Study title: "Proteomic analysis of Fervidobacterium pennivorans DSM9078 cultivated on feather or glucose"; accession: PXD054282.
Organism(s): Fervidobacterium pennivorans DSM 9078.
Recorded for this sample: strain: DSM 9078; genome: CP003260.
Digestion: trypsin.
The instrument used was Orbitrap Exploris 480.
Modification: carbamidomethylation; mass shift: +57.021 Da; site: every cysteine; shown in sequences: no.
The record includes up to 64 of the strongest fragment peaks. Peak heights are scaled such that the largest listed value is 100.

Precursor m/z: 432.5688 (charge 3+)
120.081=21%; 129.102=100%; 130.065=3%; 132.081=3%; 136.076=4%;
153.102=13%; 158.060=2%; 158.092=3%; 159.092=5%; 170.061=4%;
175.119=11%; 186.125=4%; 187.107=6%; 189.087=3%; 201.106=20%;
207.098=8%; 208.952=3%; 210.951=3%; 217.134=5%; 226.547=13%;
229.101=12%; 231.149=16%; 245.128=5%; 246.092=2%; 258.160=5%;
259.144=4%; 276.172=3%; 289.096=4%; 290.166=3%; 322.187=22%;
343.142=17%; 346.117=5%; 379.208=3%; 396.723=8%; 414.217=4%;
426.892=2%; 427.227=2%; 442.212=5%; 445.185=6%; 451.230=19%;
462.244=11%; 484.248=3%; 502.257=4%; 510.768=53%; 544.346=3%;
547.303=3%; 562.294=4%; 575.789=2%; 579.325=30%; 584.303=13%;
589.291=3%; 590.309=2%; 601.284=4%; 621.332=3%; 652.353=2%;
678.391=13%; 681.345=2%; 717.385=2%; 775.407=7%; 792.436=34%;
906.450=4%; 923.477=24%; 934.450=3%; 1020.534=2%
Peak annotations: y1+ +R 175.119, y2+ +F 322.187, y3+ +E 451.230, y4+ +K 579.325, y4++ 290.166, y5+ +V 678.391, y6+ +N 792.436, y6++ 396.723, y7+ +M 923.477, y7++ 462.244, y8+ +P 1020.534, y8++ 510.768, y9++ +F 584.303, b2+ +KF 276.172, y1-NH3+ 158.092, y4-NH3+ 562.294, y6-NH3+ 775.407, y7-NH3+ 906.450, y8-NH3++ 502.257, y9-NH3++ 575.789, b2-H2O+ 258.160, b2-NH3+ 259.144, b5-NH3+ 601.284, prec-NH3+++ 426.892, internal-PM-CO 201.106, internal-FP-CO 217.134, internal-PM 229.101, internal-FP 245.128, internal-MN 246.092, internal-PMN 343.142, internal-PMNV 442.212, imm(F) 120.081, prec-NH3+++ 13C 427.227
Best match: KFPMNVKEFR
Assignment confidence: 99%
Molecular formula: C60H94N16O14S | Calculated mass: 1294.6856 Da | Bonds covered: 9 of 9 | Organism: Fervidobacterium pennivorans | Precursor neutral mass: 1294.685 Da